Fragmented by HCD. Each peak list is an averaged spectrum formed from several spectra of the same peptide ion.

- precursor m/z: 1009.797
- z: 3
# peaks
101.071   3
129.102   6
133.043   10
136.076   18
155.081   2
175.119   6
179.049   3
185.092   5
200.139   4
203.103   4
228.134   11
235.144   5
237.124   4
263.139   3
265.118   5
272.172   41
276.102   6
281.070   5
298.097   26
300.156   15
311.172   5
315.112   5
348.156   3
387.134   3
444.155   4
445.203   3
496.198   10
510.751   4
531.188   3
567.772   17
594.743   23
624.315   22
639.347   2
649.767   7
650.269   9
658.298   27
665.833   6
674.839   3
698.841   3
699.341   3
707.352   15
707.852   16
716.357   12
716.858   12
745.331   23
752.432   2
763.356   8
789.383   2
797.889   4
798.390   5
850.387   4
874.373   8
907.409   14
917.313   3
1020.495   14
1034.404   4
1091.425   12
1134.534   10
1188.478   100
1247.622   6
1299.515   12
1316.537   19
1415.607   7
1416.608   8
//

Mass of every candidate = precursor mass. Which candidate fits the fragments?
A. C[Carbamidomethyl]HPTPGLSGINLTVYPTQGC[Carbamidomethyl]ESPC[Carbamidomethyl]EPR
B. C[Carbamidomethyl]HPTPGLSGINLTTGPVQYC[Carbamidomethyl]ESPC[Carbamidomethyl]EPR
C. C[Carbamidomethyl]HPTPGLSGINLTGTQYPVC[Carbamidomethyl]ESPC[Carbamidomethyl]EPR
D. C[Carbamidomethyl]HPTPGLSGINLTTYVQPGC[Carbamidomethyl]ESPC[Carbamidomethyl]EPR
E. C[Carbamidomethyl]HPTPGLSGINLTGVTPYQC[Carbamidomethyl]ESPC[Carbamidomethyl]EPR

D, i.e. C[Carbamidomethyl]HPTPGLSGINLTTYVQPGC[Carbamidomethyl]ESPC[Carbamidomethyl]EPR. b and y ions matched: 20 for A, 19 for B, 19 for C, 24 for D and 19 for E.

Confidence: very strong
Annotation:
175.119	y1
272.172	y2
658.298	y5
745.331	y6
874.373	y7
1034.404	y8
1091.425	y9
1188.478	y10
594.743	y10++
1316.537	y11
1415.607	y12
298.097	b2
496.198	b4
650.269	b6
763.356	b7
850.387	b8
907.409	b9
1020.495	b10
510.751	b10++
1134.534	b11
567.772	b11++
1247.622	b12
624.315	b12++
674.839	b13++
1299.515	y11-NH3
649.767	y11-H2O++
445.203	b9-H2O++
665.833	b13-H2O++
716.357	b14-H2O++
797.889	b15-H2O++
133.043	a1
155.081	internal-PG
185.092	internal-SP
200.139	internal-IN-CO
203.103	internal-TT
228.134	internal-IN
235.144	internal-YV-CO
237.124	internal-TY-CO
263.139	internal-YV
265.118	internal-TY
315.112	internal-PGC[Carbamidomethyl]
387.134	internal-PC[Carbamidomethyl]E
444.155	internal-PGC[Carbamidomethyl]E
531.188	internal-PGC[Carbamidomethyl]ES
101.071	immonium Q
136.076	immonium Y
716.858	b14-H2O++ iso1
798.390	b15-H2O++ iso1
1416.608	y12 iso1